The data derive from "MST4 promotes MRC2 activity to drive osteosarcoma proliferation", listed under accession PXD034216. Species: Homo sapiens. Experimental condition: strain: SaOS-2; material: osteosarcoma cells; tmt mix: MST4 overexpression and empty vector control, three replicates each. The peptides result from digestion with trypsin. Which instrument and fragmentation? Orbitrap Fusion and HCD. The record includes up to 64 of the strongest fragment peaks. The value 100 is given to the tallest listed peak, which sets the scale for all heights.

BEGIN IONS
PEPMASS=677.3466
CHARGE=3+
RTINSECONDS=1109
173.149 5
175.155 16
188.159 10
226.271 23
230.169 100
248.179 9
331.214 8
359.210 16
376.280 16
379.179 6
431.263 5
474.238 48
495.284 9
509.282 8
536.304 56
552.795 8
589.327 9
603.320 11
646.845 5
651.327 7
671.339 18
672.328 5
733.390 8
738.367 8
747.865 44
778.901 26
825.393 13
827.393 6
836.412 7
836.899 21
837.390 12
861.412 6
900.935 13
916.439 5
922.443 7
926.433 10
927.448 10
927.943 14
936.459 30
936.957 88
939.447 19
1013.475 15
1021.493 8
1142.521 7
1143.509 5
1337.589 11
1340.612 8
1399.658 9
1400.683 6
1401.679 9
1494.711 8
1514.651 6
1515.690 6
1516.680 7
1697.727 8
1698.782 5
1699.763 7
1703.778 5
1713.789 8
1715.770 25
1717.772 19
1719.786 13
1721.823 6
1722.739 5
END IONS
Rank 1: [+229.1629]-EDGK[+229.1629]ESTSSDC[+57.0215]K[+229.1629] (99%)
Modified residues: a TMT 6/10/11-plex tag on the N-terminus, a TMT 6/10/11-plex tag on K4, carbamidomethylation on C11 and a TMT 6/10/11-plex tag on K12
Formula: C74[13C]12H143N18[15N]3O32S
Calculated monoisotopic mass: 2029.0242 Da
Matched intensity: 47%
Backbone bonds with an ion: 10 of 11
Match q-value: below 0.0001
Order not fixed by the main ion series: G3-K4
Marked peaks: 230.169 is tag ion, 536.304 is y2, 474.238 is b2, 747.865 is b10++, 778.901 is y10++, 671.339 is precursor-H2O+++, 376.280 is y1, 359.210 is b1, 1013.475 is y7, 825.393 is y5, 603.320 is b7++, 926.433 is y6, 509.282 is b5++, 738.367 is y4, 331.214 is a1, 552.795 is b6++, 1494.711 is b10, 651.327 is y3, 1142.521 is y8, 836.412 is y11++, 827.393 is y11-H2O++, 646.845 is b8++